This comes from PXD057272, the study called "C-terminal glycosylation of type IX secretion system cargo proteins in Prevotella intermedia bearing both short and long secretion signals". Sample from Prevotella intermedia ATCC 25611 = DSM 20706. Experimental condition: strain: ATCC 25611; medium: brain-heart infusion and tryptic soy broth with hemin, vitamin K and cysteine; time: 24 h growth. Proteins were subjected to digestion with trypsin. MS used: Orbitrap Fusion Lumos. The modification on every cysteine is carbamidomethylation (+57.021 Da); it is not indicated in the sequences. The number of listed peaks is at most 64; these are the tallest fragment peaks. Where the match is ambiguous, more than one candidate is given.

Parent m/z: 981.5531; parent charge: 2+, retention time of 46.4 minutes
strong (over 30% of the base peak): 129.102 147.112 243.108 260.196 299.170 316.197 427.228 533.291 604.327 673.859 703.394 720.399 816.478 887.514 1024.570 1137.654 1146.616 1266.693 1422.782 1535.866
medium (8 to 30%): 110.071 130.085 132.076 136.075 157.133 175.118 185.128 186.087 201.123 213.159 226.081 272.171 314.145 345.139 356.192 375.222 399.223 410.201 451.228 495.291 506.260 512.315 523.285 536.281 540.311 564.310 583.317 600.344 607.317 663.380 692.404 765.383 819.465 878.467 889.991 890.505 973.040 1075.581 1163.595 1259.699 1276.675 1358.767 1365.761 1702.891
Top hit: LANQLGVELHAIVAGTDIK (firm, 99%)
Modifications: none
Calculated mass: 1961.0946 Da
Precursor mass error: -1.5 ppm
Explained intensity: 72%
Stretches of unproven order: L1-A2, G15-T16
Ion assignments:
| m/z | ion |
|---|---|
| 1422.78 | y14 |
| 243.11 | internal NQ |
| 427.23 | b4 |
| 260.20 | y2 |
| 1024.57 | y10 |
| 887.51 | y9 |
| 1266.69 | y12 |
| 604.33 | y6 |
| 703.39 | y7 |
| 147.11 | y1 |
| 299.17 | b3 |
| 816.48 | y8 |
| 1137.65 | y11 |
| 1535.87 | y15 |
| 533.29 | y5 |
| 1146.62 | b11 |
| 129.10 | y1-H2O |
| 1075.58 | b10 |
| 540.31 | b5 |
| 314.15 | internal ANQ |
| 185.13 | b2 |
| 1259.70 | b12 |
| 1358.77 | b13 |
| 130.09 | y1-NH3 |
| 356.19 | internal NQL |
| 410.20 | b4-NH3 |
| 451.23 | internal ELHA |
| 345.14 | internal AGTD |
| 523.29 | b5-NH3 |
| 1365.76 | y13 |
| 1702.89 | b17 |
| 512.32 | a5 |
| 110.07 | imm H |
| 375.22 | y3 |
| 399.22 | internal LGVE |
| 213.16 | internal IV |
| 157.13 | a2 |
| 186.09 | internal AN |
| 973.04 | prec-NH3++ |